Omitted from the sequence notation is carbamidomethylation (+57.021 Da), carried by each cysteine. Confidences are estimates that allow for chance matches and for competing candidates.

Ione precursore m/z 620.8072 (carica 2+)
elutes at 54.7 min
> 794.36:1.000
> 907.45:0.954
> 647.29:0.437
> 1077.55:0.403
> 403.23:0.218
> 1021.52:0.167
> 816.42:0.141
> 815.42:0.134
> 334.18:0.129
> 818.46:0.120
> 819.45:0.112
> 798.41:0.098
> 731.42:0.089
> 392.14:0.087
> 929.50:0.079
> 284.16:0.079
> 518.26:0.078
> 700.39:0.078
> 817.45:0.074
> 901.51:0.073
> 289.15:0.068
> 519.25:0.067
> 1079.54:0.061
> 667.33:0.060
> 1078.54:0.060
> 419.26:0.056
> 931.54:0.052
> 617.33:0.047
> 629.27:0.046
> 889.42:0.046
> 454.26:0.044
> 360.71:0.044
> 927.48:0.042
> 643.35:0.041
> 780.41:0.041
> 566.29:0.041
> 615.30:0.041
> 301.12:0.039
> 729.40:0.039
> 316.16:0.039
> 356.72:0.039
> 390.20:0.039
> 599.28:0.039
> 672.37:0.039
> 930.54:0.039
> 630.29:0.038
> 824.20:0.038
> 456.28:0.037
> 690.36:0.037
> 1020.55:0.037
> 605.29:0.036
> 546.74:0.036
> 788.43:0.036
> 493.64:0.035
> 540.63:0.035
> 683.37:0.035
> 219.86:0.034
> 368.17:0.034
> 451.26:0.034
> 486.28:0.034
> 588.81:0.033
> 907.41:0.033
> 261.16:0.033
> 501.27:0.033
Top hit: YGILFEDLDR (0.99)
PTMs: none
Explained intensity: 53%
Bond coverage: 7 of 9
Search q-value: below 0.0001
Residues the ladder does not order: L8-R10
Annotated peaks: 794.36: y6 | 907.45: y7 | 647.29: y5 | 1077.55: y9 | 403.23: y3 | 334.18: b3 | 518.26: y4 | 889.42: y7-H2O | 316.16: b3-H2O | 390.20: internal LFE | 1020.55: y8 | 261.16: internal LF

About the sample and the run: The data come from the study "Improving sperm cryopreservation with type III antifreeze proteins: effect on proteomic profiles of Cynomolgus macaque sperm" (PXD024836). Experimental condition: organism: Macaca fascicularis; material: sperm. Protein digestion was performed with trypsin. Acquisition instrument: timsTOF Pro.